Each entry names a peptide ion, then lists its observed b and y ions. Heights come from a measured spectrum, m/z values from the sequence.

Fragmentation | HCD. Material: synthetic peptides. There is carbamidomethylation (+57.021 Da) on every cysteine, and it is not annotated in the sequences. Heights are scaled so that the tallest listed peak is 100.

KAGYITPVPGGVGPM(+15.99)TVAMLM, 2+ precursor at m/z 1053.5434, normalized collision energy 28
150.058(3) [y1]
200.139(2) [b2]
263.142(16) [y2]
394.183(5) [y3]
420.224(5) [b4]
465.220(5) [y4]
533.308(31) [b5]
634.356(45) [b6]
665.336(3) [y6]
721.379(11) [b15^2]
771.903(24) [b16^2]
821.437(29) [b17^2]
830.477(100) [b8]
856.956(95) [b18^2]
909.424(8) [y8]
922.476(45) [b19^2]
966.446(10) [y9]
979.018(23) [b20^2]
984.551(5) [b10]
1041.573(3) [b11]
1140.641(32) [b12]
1197.663(11) [b13]
1276.610(31) [y13]
1472.731(3) [y15]

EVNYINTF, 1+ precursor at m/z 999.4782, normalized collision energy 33
229.118(10) [b2]
267.134(4) [y2]
343.161(100) [b3]
381.177(4) [y3]
506.225(47) [b4]
619.309(4) [b5]

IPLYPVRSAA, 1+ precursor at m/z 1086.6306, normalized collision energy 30
211.144(67) [b2]
324.228(41) [b3]
487.292(57) [b4]
600.346(70) [y6]
683.413(19) [b6]
763.410(32) [y7]
839.514(100) [b7]
926.546(29) [b8]
973.547(22) [y9]
997.583(22) [b9]

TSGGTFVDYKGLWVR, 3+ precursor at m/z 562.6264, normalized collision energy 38
175.119(31) [y1]
189.087(31) [b2]
274.187(8) [y2]
303.130(9) [b4]
379.737(11) [y6^2]
460.267(20) [y3]
461.269(19) [y7^2]
518.782(9) [y8^2]
568.317(11) [y9^2]
573.351(10) [y4]
630.372(100) [y5]
641.851(10) [y10^2]
692.375(3) [y11^2]
720.885(3) [y12^2]
749.396(7) [y13^2]
758.467(36) [y6]
792.912(2) [y14^2]
921.531(45) [y7]
1036.557(66) [y8]
1135.626(31) [y9]
1282.694(9) [y10]

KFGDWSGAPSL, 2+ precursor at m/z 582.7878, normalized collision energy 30
132.102(11) [y1]
219.134(11) [y2]
316.187(100) [y3]
387.224(2) [y4]
425.198(3) [b8^2]
448.219(5) [b4]
473.725(2) [b9^2]
517.241(1) [b10^2]
531.277(1) [y6]
634.298(3) [b5]
778.352(11) [b7]
832.384(4) [y8]
849.389(88) [b8]
1033.474(10) [b10]

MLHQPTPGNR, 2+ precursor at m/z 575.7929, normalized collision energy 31
175.119(2) [y1]
382.191(31) [b3]
443.236(8) [y4]
453.731(37) [y8^2]
510.249(23) [b4]
544.284(3) [y5]
641.337(100) [y6]
769.395(25) [y7]
906.454(7) [y8]

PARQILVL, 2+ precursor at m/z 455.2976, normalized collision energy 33
132.102(19) [y1]
227.132(9) [b4^2]
231.170(17) [y2]
283.674(52) [b5^2]
325.198(8) [b3]
340.216(28) [b6^2]
389.750(1) [b7^2]
453.257(18) [b4]
566.341(70) [b5]
679.425(100) [b6]
741.498(1) [y6]
778.493(19) [b7]
812.535(3) [y7]

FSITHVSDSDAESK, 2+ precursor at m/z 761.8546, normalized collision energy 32
147.113(23) [y1]
234.145(82) [y2]
235.108(24) [b2]
348.192(2) [b3]
363.187(13) [y3]
434.225(33) [y4]
449.239(11) [b4]
537.739(48) [y10^2]
545.246(4) [b10^2]
549.251(6) [y5]
586.298(30) [b5]
588.262(43) [y11^2]
636.284(31) [y6]
644.804(14) [y12^2]
685.367(36) [b6]
688.320(15) [y13^2]
751.310(13) [y7]
772.399(6) [b7]
838.342(100) [y8]
887.426(12) [b8]
937.411(80) [y9]
974.458(3) [b9]
1074.470(53) [y10]
1089.485(22) [b10]
1160.522(16) [b11]
1175.517(34) [y11]
1288.602(4) [y12]
1289.564(19) [b12]
1376.596(4) [b13]

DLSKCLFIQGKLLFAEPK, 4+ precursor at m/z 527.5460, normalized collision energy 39
147.113(21) [y1]
187.108(4) [y3^2]
229.118(14) [b2]
244.166(100) [y2]
302.642(1) [b5^2]
316.150(2) [b3]
373.208(5) [y3]
444.245(17) [y4]
473.292(3) [y8^2]
501.803(4) [y9^2]
506.290(1) [b13^3]
565.832(8) [y10^2]
591.314(23) [y5]
604.276(17) [b5]
622.374(8) [y11^2]
695.908(5) [y12^2]
704.398(18) [y6]
717.360(17) [b6]
752.450(2) [y13^2]
817.482(14) [y7]
832.466(3) [y14^2]
864.428(7) [b7]
945.577(2) [y8]
1002.598(12) [y9]
1130.657(3) [y10]